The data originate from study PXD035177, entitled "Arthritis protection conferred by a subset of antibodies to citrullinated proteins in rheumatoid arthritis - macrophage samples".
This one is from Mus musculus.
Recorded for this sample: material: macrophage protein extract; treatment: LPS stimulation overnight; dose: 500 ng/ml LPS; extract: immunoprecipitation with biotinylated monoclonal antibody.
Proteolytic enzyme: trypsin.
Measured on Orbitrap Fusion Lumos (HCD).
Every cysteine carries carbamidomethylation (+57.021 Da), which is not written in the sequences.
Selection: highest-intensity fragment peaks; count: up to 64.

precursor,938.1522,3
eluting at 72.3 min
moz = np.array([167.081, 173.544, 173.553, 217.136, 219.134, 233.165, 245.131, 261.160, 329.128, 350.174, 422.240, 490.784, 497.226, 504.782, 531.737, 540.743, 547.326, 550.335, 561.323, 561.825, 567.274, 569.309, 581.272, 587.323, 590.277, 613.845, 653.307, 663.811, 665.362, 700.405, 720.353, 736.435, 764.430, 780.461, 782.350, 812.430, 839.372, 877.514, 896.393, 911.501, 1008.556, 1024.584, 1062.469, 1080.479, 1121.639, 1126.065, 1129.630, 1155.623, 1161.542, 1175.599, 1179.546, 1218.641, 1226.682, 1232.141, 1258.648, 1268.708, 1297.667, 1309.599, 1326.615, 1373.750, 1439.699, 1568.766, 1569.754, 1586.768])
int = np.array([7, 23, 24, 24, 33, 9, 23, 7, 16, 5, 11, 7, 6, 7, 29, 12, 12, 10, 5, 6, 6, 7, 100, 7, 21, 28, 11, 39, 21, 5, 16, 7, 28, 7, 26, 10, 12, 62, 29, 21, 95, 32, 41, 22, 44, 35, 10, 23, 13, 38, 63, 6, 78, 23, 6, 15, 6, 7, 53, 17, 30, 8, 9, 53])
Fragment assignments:
219.134  y2 +IS
350.174  y3 +M
1129.630  y10
1226.682  y11 +P
613.845  y11++
1373.750  y12 +F
329.128  b3 +CPA
653.307  b6 +PNL
782.350  b7 +E
839.372  b8 +G
896.393  b9 +G
1080.479  b11 +PS
1179.546  b12 +V
1326.615  b13 +F
1439.699  b14 +I
1586.768  b15 +F
1126.065  b21++
1175.599  b22++ +V
1232.141  b23++ +L
1297.667  b24++ +M
1062.469  b11-H2O
1161.542  b12-H2O
1309.599  b13-NH3
1568.766  b15-H2O
1569.754  b15-NH3
217.136  internal-LM-CO
233.165  internal-FI-CO
245.131  internal-LM
261.160  internal-FI
422.240  internal-PPNI
550.335  internal-PPNIK
665.362  internal-PPNIKD
Best match: CPAPNLEGGPSVFIFPPNIKDVLMIS, 85%; or PCAPNLEGGPSVFIFPPNIKDVLMIS, 15%
The order of two neighbouring residues is in doubt.
Modifications: only the fixed ones; Elemental formula: C129H202N30O36S2; Error: +0.3 ppm; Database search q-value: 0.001; Observed mass: 2811.435 Da; Termini: one end was not made by the enzyme; Residues the ladder does not order: C1-A3, P4-L6, P10-S11, P17-D21, I25-S26